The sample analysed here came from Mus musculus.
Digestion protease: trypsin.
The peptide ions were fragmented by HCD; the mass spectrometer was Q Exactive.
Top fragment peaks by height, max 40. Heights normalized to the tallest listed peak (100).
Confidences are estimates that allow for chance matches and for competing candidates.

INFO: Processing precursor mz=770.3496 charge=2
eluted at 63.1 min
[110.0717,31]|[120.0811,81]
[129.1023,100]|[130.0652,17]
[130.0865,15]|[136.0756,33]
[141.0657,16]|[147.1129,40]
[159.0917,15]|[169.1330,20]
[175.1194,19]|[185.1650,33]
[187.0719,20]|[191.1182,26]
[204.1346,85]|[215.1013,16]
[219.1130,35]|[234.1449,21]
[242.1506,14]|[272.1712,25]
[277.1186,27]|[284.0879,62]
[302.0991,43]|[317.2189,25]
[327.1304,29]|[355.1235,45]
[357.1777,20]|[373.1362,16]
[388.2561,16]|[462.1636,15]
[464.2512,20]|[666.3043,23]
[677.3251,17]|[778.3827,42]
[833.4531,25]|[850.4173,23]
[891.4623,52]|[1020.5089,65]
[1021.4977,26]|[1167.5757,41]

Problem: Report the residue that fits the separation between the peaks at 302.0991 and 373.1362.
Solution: For a gap of 71.0371, the match is alanine (A), with residue mass 71.0371.

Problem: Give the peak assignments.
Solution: y1-H2O = 129.1023, y2 = 204.1346, immonium F = 120.0811, y9 = 1020.5089, b3-H2O = 284.0879, y8 = 891.4623, b4-H2O = 355.1235, b3 = 302.0991, y7 = 778.3827, y10 = 1167.5757, y1 = 147.1129, internal AF = 219.1130, internal FE = 277.1186, internal AF-CO = 191.1182, y3 = 317.2189, b2 = 187.0719, y6 = 677.3251, b4 = 373.1362, y4 = 388.2561, y1-NH3 = 130.0865, internal TC[Carbamidomethyl]EA = 462.1636, internal AIG = 242.1506

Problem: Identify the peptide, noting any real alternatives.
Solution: EGDAFELTC[Carbamidomethyl]EAIGK
ID confidence: 99%